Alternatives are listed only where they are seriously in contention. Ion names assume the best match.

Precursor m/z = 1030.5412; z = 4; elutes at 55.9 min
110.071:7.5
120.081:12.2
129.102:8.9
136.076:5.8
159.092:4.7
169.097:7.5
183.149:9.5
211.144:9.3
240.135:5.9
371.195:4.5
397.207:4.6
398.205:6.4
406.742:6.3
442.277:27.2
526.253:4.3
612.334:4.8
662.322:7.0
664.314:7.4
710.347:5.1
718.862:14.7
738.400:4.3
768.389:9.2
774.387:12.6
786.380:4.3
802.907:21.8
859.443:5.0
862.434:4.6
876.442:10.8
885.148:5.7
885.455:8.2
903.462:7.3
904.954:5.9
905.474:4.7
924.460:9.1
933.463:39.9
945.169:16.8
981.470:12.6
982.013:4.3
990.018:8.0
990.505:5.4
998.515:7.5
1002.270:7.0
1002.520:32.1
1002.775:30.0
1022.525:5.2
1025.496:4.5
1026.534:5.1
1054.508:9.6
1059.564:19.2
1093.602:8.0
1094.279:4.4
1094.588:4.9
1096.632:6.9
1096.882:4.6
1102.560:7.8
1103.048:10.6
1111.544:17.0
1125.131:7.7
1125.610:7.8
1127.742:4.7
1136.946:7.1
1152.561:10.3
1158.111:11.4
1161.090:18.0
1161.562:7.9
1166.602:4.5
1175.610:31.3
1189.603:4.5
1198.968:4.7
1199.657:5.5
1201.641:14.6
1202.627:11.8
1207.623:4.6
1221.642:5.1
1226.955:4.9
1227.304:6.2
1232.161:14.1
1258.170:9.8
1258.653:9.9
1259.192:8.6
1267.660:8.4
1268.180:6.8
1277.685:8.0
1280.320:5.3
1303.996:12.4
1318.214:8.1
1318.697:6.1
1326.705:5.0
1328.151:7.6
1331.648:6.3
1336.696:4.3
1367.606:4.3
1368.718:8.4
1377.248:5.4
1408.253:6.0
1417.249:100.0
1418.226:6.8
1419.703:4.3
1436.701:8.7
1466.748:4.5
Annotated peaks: 110.071 immonium H; 120.081 immonium F; 159.092 immonium W; 183.149 a2; 211.144 b2; 406.742 y7²⁺; 442.277 y4; 526.253 b5; 802.907 b14²⁺; 859.443 b15²⁺; 1002.270 y35⁴⁺; 1025.496 b9; 1093.602 y29³⁺; 1158.111 y20²⁺; 1201.641 y21²⁺; 1258.170 y22²⁺; 1318.214 y23-NH3²⁺; 1326.705 y23²⁺; 1418.226 y25-NH3²⁺; 1466.748 b26²⁺
Top hit: IPAEDWEALLESLHLSPSSLGLQMWKFLDVRDPAVR (prob. 0.90)
Modified residues: none; Chemical formula: C188H292N48O54S; Calculated mass: 4118.1299 Da; Mass error: +1.4 ppm; Intensity explained: 19%; Cleavages seen: 12 of 35

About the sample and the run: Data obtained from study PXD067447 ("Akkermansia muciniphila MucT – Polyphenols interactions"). Sample source (organism): Akkermansia muciniphila ATCC BAA-835. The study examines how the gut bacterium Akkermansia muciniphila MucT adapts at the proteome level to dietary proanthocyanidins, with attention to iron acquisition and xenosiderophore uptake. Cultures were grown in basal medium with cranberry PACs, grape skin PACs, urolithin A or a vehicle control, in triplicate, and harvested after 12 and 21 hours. Sample conditions: strain: MucT (ATCC BAA-835); material: cells; medium: basal medium; treatment: vehicle control; time: 12 h. Peptides were produced with trypsin as the protease. Note that the data were acquired on Orbitrap Exploris 480 with HCD fragmentation.